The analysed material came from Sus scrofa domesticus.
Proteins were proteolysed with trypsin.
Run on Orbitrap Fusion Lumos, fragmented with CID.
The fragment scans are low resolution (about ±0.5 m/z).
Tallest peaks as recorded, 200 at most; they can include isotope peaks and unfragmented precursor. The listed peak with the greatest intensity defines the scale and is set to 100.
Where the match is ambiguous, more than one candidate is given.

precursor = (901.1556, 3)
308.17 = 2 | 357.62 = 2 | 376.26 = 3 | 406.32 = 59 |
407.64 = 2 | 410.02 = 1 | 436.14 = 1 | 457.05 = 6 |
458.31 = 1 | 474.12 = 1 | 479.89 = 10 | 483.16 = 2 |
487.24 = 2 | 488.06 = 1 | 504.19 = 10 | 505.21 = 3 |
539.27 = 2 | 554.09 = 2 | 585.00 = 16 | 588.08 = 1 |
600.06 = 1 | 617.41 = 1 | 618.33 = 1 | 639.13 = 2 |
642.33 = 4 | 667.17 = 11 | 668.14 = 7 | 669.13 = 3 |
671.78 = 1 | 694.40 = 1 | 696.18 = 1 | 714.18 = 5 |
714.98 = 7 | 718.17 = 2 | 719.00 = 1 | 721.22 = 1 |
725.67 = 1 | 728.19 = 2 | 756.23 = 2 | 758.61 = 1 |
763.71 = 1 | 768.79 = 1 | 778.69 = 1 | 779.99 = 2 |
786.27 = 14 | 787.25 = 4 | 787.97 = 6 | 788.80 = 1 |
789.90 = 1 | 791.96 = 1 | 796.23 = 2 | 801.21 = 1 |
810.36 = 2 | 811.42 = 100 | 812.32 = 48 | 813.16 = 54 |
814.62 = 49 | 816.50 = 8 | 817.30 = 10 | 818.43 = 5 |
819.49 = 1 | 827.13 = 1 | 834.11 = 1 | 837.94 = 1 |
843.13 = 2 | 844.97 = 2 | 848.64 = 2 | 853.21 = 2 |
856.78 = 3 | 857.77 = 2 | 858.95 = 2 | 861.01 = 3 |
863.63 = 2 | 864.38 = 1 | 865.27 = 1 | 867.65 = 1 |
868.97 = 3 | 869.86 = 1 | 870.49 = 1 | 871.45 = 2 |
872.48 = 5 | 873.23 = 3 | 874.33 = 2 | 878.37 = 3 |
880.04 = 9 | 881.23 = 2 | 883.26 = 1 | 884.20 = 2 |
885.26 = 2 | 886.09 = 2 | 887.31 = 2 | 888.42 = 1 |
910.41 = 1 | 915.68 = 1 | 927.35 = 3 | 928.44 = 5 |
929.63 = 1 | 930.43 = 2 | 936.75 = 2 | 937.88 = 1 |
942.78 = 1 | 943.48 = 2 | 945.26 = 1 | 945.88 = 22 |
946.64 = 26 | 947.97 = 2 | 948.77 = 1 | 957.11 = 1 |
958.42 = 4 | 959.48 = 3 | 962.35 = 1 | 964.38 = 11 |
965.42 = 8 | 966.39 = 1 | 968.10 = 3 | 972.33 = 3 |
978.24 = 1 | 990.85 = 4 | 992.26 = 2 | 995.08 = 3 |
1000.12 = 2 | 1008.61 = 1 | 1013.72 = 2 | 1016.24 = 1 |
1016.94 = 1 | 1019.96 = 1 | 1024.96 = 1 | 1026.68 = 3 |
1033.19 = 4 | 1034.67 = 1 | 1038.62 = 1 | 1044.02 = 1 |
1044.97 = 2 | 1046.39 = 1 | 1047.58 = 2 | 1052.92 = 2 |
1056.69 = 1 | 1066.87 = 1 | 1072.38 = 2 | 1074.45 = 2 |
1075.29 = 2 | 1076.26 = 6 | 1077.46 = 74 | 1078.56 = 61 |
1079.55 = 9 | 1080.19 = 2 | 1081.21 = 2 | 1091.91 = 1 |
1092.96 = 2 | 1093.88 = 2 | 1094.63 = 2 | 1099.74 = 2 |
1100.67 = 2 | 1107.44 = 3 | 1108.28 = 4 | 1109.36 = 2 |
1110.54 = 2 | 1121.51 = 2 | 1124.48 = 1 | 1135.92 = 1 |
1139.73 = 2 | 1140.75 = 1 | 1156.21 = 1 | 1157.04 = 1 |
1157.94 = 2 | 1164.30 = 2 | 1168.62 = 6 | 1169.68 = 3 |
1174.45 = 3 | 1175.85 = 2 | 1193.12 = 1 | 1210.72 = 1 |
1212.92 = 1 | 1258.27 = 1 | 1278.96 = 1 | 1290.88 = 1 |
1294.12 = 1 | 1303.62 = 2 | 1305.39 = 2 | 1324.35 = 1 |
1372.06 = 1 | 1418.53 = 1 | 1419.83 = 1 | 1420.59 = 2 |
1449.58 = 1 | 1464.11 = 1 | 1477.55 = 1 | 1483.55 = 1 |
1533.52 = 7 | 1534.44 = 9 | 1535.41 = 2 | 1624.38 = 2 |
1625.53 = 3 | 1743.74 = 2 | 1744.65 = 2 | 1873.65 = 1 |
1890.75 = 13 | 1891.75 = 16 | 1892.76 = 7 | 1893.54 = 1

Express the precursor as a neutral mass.
2700.445 Da [(m/z − 1.00728) × 3].

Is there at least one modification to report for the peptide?
Yes. What should be reported: a TMT 6/10/11-plex tag on the N-terminus and a TMT 6/10/11-plex tag on K19.

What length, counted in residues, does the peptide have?
19 residues long.

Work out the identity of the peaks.
376.26 → y1
504.19 → y2
357.62 → y4++
811.42 → y5
406.32 → y5++
958.42 → y6
479.89 → y6++
1168.62 → y8
585.00 → y8++
642.33 → y9++
813.16 → y12++
718.17 → b4
817.30 → b5
964.38 → b6
1077.46 → b7
1174.45 → b8
1303.62 → b9
1533.52 → b11
1743.74 → b13
872.48 → b13++
1890.75 → b14
945.88 → b14++
487.24 → y2-NH3
505.21 → y2 M+1
719.00 → b4 M+1
812.32 → y5 M+1
818.43 → b5 M+1
959.48 → y6 M+1
965.42 → b6 M+1
1078.56 → b7 M+1
1169.68 → y8 M+1
1744.65 → b13 M+1
1891.75 → b14 M+1

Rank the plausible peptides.
1. [+229.1629]-EDPFVFIPEDDPLFPPIQK[+229.1629]: 0.99

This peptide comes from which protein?
tRNA (cytosine(34)-C(5))-methyltransferase (NSUN2, A0A5G2QSP5), residues 714 to 732 (shared; other genes: 16).